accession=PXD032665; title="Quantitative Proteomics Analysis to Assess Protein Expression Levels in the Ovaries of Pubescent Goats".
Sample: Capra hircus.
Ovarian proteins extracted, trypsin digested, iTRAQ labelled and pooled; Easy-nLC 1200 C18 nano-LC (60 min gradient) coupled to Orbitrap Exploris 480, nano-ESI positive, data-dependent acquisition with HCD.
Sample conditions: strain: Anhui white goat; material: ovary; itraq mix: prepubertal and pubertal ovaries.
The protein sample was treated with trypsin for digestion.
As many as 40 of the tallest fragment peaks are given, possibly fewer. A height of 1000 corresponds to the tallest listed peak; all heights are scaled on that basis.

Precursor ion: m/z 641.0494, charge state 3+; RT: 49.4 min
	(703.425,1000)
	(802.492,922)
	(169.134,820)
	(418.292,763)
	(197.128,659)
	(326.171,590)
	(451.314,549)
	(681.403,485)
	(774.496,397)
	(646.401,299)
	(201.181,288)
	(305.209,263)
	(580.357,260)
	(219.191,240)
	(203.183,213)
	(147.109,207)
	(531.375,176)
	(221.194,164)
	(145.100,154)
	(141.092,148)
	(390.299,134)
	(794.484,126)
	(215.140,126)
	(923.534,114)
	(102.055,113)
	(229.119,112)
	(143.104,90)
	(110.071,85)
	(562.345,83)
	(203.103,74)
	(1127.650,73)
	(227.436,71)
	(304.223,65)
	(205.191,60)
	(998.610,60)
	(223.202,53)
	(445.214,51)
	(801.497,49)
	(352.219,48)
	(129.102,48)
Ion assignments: 102.06 (immonium E) | 169.13 (internal VP-CO) | 197.13 (internal VP) | 305.21 (whole tag) | 390.30 (a1) | 418.29 (b1) | 451.31 (y1) | 531.38 (b2) | 562.35 (y2-H2O) | 580.36 (y2) | 646.40 (b3) | 681.40 (y3) | 703.43 (b4) | 774.50 (a5) | 794.48 (y4) | 802.49 (b5) | 923.53 (y5) | 998.61 (b7) | 1127.65 (b8)
Proposed peptides:
1. (itraq8)-IIDGVPVEITEK(itraq8): near certain
Modified residues: an iTRAQ 8-plex tag on the N-terminus and an iTRAQ 8-plex tag on K12; Elemental formula: C73[13C]14H149N19[15N]2O26; Calculated mass: 1920.1393 Da; Mass error: -6.7 ppm; Matched intensity: 71%; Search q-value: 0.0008; Residues the ladder does not order: P6-V7